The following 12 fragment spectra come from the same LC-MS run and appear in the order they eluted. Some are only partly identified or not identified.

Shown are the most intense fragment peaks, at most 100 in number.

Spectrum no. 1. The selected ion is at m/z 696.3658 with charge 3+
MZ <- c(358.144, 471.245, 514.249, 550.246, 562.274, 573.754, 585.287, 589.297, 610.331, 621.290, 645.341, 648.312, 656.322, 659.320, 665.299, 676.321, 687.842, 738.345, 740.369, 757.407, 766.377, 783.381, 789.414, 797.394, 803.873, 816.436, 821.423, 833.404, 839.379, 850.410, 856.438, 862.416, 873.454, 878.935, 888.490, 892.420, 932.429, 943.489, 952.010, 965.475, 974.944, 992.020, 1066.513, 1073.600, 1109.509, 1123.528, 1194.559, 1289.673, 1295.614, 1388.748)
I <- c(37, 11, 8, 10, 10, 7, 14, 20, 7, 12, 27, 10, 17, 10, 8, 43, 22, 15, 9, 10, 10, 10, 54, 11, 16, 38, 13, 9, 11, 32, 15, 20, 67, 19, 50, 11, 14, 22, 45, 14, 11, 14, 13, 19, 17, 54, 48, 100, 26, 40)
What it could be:
* NAGVNGSVVSEK[+57.0215]VLSNDNVK: tentative
Assignments:
mz,ion
589.30,y5
645.34,y11^2
789.41,y7
816.44,y15^2
873.45,y16^2
888.49,y8
1073.60,y9
1289.67,y11
1388.75,y12

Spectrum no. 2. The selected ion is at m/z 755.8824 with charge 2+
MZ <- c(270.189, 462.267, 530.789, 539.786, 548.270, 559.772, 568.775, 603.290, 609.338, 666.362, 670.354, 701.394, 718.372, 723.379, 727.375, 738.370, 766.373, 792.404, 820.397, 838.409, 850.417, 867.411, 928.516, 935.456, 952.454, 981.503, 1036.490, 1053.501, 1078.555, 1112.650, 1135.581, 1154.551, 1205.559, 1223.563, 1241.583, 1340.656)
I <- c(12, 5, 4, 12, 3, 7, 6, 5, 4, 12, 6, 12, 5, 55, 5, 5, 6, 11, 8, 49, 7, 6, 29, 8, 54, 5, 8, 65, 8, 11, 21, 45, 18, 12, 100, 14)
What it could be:
* GIVSTTNN[+0.9840]GGFTSVR: confident
Assignments:
mz,ion
462.27,y4
568.78,y11-H2O^2
609.34,y5
666.36,y6
718.37,y14-H2O^2
723.38,y7
727.38,y14^2
820.40,y8-H2O
838.41,y8
952.45,y9
1053.50,y10
1154.55,y11
1223.56,y12-H2O
1241.58,y12
1340.66,y13

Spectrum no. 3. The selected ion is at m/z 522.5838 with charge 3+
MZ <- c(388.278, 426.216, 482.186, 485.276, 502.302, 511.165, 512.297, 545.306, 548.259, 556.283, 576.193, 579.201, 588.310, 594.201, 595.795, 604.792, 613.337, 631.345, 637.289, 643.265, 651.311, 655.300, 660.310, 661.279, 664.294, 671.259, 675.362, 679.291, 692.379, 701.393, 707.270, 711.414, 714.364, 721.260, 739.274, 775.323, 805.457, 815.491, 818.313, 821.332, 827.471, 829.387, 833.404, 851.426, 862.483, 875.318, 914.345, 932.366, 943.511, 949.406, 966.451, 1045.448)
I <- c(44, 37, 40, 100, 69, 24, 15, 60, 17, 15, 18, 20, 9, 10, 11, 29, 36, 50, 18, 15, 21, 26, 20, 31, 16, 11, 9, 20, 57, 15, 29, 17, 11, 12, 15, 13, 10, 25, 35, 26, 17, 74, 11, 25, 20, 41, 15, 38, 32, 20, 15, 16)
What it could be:
* EVELEDPVENIGAK + an aluminium ion in place of three protons (+23.958 Da) (site open): tentative
Assignments:
mz,ion
485.28,y5-NH3
502.30,y5
511.17,internal-ELED[+23.9581]
548.26,y10^2
595.80,y11-H2O^2
604.79,y11^2
613.34,y6-H2O
631.35,y6
660.31,y12-H2O^2
721.26,b6-H2O
739.27,b6
818.31,b7-H2O
827.47,y8
966.45,y9

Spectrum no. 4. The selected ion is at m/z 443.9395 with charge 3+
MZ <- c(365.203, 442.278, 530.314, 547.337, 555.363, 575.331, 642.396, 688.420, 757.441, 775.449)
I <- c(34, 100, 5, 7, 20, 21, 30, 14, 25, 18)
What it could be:
* NLHPLLSIGLPR: fairly confident
Assignments:
mz,ion
442.28,y4
547.34,a5
555.36,y5
575.33,b5
642.40,y6
688.42,b6
757.44,b7-H2O
775.45,b7

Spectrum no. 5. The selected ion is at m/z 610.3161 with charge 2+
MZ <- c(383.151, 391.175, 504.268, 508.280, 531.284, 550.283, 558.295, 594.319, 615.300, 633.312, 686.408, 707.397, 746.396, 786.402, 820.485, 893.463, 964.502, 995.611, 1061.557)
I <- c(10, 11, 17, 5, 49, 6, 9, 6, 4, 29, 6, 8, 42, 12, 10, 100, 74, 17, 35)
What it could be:
* SAPAFIELDT[+27.9949]K: fairly confident
Assignments:
mz,ion
504.27,y4
531.28,y9^2
558.30,internal-PAFIE
615.30,y5-H2O
633.31,y5
746.40,y6
893.46,y7
964.50,y8
1061.56,y9

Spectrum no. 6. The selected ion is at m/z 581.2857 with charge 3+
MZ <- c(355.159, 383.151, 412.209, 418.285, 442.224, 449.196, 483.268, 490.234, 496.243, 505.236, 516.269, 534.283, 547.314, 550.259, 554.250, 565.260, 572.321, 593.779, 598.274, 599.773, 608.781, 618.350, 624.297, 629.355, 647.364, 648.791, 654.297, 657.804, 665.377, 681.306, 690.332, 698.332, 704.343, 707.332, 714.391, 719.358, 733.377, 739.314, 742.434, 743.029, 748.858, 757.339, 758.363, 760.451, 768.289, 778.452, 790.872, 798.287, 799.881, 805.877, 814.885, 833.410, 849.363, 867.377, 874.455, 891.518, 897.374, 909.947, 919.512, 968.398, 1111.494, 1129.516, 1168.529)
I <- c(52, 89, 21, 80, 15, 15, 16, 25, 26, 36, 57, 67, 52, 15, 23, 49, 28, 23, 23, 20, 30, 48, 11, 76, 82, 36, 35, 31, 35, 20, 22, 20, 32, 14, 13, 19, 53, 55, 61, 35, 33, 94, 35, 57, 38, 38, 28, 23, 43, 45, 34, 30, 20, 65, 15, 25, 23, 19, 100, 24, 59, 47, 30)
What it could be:
* LNAVQSPFQDAESIAK, carrying an aluminium ion in place of three protons (+23.958 Da) at an undetermined site: tentative
Assignments:
mz,ion
547.31,y5
565.26,y10^2
599.77,y11-H2O^2
608.78,y11^2
618.35,y6
748.86,y14-H2O^2
757.34,y7
805.88,y15-H2O^2
814.89,y15^2
867.38,y8-H2O
1129.52,y10

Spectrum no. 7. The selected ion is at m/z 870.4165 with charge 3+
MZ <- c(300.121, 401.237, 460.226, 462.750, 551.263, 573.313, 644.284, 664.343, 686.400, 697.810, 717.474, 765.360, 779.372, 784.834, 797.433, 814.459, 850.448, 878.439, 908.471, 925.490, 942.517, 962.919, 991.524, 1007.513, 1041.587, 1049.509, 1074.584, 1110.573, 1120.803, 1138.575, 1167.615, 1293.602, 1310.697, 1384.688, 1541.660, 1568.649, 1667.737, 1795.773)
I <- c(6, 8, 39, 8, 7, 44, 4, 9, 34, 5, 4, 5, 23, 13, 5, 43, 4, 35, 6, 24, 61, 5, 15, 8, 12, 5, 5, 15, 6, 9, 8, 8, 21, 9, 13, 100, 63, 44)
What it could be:
* GQDTIGQQINVTC[+57.0215]EVQQLLGNNR + an aluminium ion in place of three protons (+23.958 Da) (site open): tentative
Assignments:
mz,ion
460.23,y4
573.31,y5
686.40,y6
797.43,y7-NH3
814.46,y7
925.49,y8-NH3
942.52,y8
1007.51,y17^2
1041.59,y9
1568.65,b14
1667.74,b15
1795.77,b16

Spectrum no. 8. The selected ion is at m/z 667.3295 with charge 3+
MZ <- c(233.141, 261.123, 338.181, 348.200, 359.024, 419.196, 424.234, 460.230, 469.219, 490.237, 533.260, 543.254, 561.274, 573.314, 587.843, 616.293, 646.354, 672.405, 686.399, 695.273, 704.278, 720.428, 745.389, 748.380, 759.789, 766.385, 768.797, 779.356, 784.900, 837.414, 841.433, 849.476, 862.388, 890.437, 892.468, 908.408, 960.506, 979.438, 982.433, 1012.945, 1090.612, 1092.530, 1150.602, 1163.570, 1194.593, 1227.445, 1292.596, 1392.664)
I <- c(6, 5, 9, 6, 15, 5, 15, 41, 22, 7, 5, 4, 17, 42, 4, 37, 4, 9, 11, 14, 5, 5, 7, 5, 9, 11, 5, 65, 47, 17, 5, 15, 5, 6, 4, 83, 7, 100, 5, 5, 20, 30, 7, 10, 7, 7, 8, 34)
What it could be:
* YLAPYTGAALAEYFMYR: confident
Assignments:
mz,ion
261.12,internal-PY
338.18,y2
419.20,internal-PYTG
469.22,y3
616.29,y4
748.38,b7-H2O
766.39,b7
779.36,y5
837.41,b8
890.44,b9-H2O
908.41,y6
979.44,y7
1092.53,y8
1163.57,y9
1392.66,y12

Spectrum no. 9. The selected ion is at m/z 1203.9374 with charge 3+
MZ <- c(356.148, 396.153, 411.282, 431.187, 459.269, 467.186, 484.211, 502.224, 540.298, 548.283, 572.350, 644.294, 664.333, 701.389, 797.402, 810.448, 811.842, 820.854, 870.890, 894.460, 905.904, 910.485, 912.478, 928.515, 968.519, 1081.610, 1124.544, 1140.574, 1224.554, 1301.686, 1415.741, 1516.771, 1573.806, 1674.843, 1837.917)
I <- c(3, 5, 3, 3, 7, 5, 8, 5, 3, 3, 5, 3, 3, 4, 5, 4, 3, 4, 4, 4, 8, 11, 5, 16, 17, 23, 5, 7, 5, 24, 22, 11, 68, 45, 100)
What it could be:
* QSQSAPLTVEEQIM[+15.9949]TIYTGTNGYLD[-18.0106]GLEIGQVR: doubtful
Assignments:
mz,ion
431.19,b4
459.27,y4
484.21,b5-H2O
502.22,b5
572.35,y5
701.39,y6
894.46,b9-H2O
912.48,b9
968.52,y9
1081.61,y10
1301.69,y12
1415.74,y13
1516.77,y14
1573.81,y15
1674.84,y16
1837.92,y17

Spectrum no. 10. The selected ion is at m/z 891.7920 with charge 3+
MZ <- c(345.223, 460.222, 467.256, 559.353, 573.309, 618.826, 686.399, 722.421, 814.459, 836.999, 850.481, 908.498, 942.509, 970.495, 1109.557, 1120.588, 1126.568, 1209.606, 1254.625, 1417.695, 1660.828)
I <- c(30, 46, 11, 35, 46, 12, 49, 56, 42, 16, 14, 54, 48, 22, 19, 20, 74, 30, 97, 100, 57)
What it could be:
* GGALGPVNIAYSGVYQW[+31.9898]WYTIGLR: tentative
Assignments:
mz,ion
345.22,y3
559.35,y5
722.42,y6
850.48,b10
908.50,y7
1109.56,y8-NH3
1126.57,y8
1254.63,y9
1417.70,y10
1660.83,y13

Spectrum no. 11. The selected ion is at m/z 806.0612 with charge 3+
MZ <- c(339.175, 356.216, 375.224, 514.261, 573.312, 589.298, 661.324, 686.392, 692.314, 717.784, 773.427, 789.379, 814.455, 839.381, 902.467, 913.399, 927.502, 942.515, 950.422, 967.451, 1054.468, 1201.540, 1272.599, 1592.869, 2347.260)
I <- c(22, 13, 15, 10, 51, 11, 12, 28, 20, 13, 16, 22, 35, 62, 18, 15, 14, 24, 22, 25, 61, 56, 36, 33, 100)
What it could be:
* LELAQFAELEAFSQFS[+27.9949]SDLDK: tentative
* LELAQFAELEAFSQFSS[+27.9949]DLDK: tentative
Assignments for the first candidate:
mz,ion
356.22,b3
375.22,y3
692.31,y6
773.43,b7
839.38,y7
902.47,b8
950.42,y8-NH3
967.45,y8
1054.47,y9
1201.54,y10
1272.60,y11

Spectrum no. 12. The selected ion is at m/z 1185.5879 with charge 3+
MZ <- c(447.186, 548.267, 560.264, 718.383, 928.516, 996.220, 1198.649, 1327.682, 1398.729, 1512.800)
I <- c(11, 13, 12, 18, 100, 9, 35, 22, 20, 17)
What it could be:
* DTVMLGADYYETEAEVAALLAEGNVPIGIGENTK via the M+1 peak: tentative
Assignments:
mz,ion
447.19,b4
548.27,y5
560.26,b5
718.38,y7
928.52,y9
1198.65,y12
1327.68,y13
1398.73,y14

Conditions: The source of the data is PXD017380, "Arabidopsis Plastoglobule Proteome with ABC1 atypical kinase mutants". This sample is of Arabidopsis thaliana origin. Sample conditions: strain: Col-0; time: 2.5 weeks growth; medium: soil, 16 hour photoperiod. Digestion: trypsin. Instrument for these spectra: Q Exactive.